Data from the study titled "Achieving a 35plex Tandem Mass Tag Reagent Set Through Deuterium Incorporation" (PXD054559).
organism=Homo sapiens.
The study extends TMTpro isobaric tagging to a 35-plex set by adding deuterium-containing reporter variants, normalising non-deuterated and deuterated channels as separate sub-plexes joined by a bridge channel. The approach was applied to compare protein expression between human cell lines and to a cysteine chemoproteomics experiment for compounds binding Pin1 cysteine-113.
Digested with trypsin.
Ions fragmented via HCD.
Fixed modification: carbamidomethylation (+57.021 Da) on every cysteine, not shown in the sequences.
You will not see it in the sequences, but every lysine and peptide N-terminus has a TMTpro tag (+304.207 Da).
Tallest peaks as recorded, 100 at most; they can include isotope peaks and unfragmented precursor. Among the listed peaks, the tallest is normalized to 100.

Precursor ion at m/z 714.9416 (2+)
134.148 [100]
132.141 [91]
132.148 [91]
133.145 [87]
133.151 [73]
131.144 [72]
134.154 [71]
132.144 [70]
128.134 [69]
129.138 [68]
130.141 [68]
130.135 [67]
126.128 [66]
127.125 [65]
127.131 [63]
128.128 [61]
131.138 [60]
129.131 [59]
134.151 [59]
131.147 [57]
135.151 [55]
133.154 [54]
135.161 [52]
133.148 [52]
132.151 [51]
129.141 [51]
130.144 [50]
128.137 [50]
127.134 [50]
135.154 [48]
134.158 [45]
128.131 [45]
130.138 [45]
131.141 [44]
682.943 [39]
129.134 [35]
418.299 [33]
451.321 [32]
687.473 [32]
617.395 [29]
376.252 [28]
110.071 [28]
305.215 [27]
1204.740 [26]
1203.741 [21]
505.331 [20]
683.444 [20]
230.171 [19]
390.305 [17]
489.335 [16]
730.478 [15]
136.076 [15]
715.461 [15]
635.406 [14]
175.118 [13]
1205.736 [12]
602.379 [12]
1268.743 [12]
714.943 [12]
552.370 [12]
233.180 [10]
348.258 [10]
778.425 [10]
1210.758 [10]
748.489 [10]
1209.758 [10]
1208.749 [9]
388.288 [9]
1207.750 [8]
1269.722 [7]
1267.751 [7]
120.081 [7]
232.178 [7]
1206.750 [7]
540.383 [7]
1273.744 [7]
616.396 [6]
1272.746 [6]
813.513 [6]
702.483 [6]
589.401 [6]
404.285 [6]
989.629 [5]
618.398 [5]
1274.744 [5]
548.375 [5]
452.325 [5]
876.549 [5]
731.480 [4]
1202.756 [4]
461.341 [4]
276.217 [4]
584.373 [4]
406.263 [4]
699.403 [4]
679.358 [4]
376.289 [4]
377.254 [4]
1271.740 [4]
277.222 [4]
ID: ALQLM(ox)TK 0.99
Chemical formula: C51[13C]14H115N11[15N]4O17S
Calculated mass: 1427.8667 Da
Precursor error: +1.3 ppm
Explained intensity: 85%
Bonds covered: 6 of 6
Observed mass: 1427.869 Da
Order taken from the database: none
Annotation: y1 = 451.321 | y2 = 552.370 | y3 = 699.403 | b1 = 376.252 | b2 = 489.335 | b3 = 617.395 | b4 = 730.478 | y3-CH4SO = 635.406 | y4-CH4SO = 748.489 | y5-CH4SO = 876.549 | y6-CH4SO = 989.629 | b5-CH4SO = 813.513 | a1 = 348.258 | a2 = 461.341 | a3 = 589.401 | a4 = 702.483 | precursor-CH4SO 2+ = 682.943 | precursor 2+ = 714.943 | tag ion = 305.215 | tag reporter = 126.128 | tag reporter = 127.125 | tag reporter = 127.131 | tag reporter = 127.134 | tag reporter = 128.128 | tag reporter = 128.131 | tag reporter = 128.134 | tag reporter = 128.137 | tag reporter = 129.131 | tag reporter = 129.134 | tag reporter = 129.138 | tag reporter = 129.141 | tag reporter = 130.135 | tag reporter = 130.138 | tag reporter = 130.141 | tag reporter = 130.144 | tag reporter = 131.138 | tag reporter = 131.141 | tag reporter = 131.144 | tag reporter = 131.147 | tag reporter = 132.141 | tag reporter = 132.144 | tag reporter = 132.148 | tag reporter = 132.151 | tag reporter = 133.145 | tag reporter = 133.148 | tag reporter = 133.151 | tag reporter = 133.154 | tag reporter = 134.148 | tag reporter = 134.151 | tag reporter = 134.154 | tag reporter = 134.158 | tag reporter = 135.151 | tag reporter = 135.154 | tag reporter = 135.161 | b1 isotope = 377.254 | y1 isotope = 452.325 | b3 isotope = 618.398 | precursor-CH4SO 2+ isotope = 683.444 | b4 isotope = 731.480